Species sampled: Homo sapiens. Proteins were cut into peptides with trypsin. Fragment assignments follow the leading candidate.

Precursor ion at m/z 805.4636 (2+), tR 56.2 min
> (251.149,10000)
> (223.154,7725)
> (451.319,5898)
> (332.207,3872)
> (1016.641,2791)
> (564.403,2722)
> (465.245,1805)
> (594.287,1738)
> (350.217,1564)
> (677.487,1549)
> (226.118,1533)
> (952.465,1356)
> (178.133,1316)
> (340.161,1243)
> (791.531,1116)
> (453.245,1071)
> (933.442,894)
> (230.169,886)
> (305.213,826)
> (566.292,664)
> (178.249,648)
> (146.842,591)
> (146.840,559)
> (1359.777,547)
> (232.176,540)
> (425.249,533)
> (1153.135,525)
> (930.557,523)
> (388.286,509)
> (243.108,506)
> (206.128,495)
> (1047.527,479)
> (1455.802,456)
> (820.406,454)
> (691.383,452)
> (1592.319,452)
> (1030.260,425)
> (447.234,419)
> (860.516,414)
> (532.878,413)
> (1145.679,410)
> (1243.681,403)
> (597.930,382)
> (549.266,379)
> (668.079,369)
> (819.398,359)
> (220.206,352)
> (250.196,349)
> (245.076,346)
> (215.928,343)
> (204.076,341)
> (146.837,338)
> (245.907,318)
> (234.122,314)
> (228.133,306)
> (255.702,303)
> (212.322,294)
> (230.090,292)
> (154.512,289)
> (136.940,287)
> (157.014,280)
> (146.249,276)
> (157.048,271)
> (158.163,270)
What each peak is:
ion	m/z
y1 +K[TMTpro]	451.319
y2 +I	564.403
y3 +L	677.487
y4 +N	791.531
y6 +PQ	1016.641
y7 +E	1145.679
y9 +VD	1359.777
b2 +HL	251.149
b3 +V	350.217
b4 +D	465.245
b5 +E	594.287
b7 +PQ	819.398
b8 +N	933.442
y8-17	1243.681
b3-18	332.207
b4-18	447.234
a2	223.154
a5	566.292
PQ internal	226.118
NL internal	228.133
QN internal	243.108
DE internal	245.076
PQN internal	340.161
PQNL internal	453.245
whole tag	305.213
Call: HLVDEPQNLIK[TMTpro]
Confidence: confident, 99%
Mods: a TMTpro tag on K11; Bond coverage: 8 of 10; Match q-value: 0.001; Protein match: Albumin (ALB, P02769); Residues: 402-412